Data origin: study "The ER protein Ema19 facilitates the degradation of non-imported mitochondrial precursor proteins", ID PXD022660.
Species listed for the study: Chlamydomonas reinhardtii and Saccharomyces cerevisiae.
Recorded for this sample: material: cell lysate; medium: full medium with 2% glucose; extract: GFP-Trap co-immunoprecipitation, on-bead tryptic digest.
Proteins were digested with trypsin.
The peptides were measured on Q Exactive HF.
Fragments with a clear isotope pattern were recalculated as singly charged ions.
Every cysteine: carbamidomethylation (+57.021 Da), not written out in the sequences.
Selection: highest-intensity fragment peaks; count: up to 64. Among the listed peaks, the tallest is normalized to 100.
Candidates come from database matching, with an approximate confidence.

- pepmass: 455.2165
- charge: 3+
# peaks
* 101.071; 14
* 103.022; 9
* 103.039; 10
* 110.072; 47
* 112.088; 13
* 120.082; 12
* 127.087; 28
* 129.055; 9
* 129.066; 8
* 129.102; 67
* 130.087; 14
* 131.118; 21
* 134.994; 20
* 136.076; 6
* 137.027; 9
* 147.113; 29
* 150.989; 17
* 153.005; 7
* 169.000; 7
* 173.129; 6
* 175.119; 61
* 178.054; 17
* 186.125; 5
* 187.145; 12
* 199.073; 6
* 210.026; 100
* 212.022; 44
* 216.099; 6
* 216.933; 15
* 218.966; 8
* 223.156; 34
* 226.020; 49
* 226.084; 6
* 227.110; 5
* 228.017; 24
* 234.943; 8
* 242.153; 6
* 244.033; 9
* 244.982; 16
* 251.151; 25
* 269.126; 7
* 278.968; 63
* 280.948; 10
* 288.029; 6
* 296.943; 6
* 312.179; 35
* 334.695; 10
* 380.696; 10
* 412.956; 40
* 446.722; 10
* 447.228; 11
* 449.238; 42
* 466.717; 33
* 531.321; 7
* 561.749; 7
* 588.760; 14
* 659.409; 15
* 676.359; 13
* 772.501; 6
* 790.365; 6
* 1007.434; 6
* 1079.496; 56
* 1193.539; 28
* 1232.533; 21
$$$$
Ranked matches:
#1 IQDDSENIHHR	0.99
Mods: none
Elemental formula: C55H86N20O21
Precursor error: +0.0 ppm
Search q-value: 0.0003
Species: Saccharomyces cerevisiae
Measured neutral mass: 1362.628 Da
What each peak is:
imm(Q)	101.07
imm(H)	110.07
imm(R-NH3)	112.09
y(1)	175.12
b(2)	242.15
y(2)	312.18
y(7)++	446.72
y(3)	449.24
y(9)++	561.75
y(5)	676.36
y(10)-H2O	1232.53